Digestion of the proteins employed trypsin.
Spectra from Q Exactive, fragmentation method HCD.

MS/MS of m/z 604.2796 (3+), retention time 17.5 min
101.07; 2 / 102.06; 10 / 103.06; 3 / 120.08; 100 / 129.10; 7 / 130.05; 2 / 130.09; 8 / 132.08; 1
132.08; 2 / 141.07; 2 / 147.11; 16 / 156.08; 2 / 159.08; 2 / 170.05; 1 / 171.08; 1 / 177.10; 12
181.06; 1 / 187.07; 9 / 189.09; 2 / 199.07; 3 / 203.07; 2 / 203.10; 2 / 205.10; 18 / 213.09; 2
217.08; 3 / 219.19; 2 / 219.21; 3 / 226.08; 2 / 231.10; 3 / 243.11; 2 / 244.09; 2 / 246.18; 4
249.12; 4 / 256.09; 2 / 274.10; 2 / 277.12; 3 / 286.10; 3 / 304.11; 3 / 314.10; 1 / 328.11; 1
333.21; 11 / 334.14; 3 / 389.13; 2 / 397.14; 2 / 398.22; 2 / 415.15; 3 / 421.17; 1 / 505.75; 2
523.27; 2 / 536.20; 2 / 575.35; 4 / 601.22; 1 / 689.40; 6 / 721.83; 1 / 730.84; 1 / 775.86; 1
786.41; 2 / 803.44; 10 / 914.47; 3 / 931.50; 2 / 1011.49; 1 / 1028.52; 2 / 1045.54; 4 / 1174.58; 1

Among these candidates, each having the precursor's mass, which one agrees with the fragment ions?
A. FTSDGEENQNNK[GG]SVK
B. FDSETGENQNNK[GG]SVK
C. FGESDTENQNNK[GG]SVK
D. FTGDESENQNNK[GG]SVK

C = FGESDTENQNNK[GG]SVK.

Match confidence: 99%
Matched peaks:
147.11,y1
246.18,y2
333.21,y3
575.35,y4
689.40,y5
803.44,y6
931.50,y7
1045.54,y8
523.27,y8^2
1174.58,y9
205.10,b2
334.14,b3
421.17,b4
536.20,b5
129.10,y1-H2O
130.09,y1-NH3
786.41,y6-NH3
914.47,y7-NH3
1028.52,y8-NH3
730.84,y12-NH3^2
177.10,a2
159.08,GE-CO internal
187.07,GE internal
189.09,ES-CO internal
199.07,ES-H2O internal
203.07,SD internal
203.10,TE-CO internal
213.09,TE-H2O internal
217.08,ES internal
226.08,EN-H2O internal
231.10,TE internal
243.11,NQ internal
244.09,EN internal
256.09,GES-H2O internal
274.10,GES internal
286.10,SDT-H2O internal
304.11,SDT internal
389.13,GESD internal
101.07,imm Q
102.06,imm E
120.08,imm F